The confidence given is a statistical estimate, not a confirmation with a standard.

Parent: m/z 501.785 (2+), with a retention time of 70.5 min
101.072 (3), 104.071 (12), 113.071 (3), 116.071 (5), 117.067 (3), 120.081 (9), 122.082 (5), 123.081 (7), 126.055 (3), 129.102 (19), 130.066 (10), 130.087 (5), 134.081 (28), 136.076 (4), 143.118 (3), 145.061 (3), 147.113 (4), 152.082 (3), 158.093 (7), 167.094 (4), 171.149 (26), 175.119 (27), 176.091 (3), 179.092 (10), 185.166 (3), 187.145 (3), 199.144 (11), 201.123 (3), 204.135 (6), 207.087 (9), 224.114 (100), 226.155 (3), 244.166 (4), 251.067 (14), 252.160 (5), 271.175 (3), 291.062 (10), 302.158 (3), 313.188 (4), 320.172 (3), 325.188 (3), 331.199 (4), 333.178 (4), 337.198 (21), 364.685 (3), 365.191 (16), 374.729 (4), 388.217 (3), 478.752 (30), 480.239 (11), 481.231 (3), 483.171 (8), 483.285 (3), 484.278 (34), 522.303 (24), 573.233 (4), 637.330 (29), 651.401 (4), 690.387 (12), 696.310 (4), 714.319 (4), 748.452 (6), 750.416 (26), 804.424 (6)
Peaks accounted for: 147.113 y1 +K, 333.178 y2 +E(cam), 480.239 y3 +F, 690.387 y5 +PL, 804.424 y6 +N, 199.144 b2 +VV, 313.188 b3 +N, 129.102 y1-H2O, 130.087 y1-NH3, 171.149 a2, 120.081 Imm-F
Suggested sequence: VVNPLFE(cam)K
Match confidence: weak
Other contenders: none in contention
Measured neutral mass: 1001.555 Da

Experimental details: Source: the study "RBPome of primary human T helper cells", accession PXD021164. Biological source: Homo sapiens. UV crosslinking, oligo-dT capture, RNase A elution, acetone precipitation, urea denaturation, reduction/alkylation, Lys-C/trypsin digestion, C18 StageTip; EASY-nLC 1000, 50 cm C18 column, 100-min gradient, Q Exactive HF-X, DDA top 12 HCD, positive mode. Sample details: material: CD4+ T helper cells (TH0 culture); treatment: UV crosslinking; extract: oligo-dT RNA interactome capture eluate, RNase treated. The digesting enzyme was trypsin. Peptide fragmentation: HCD.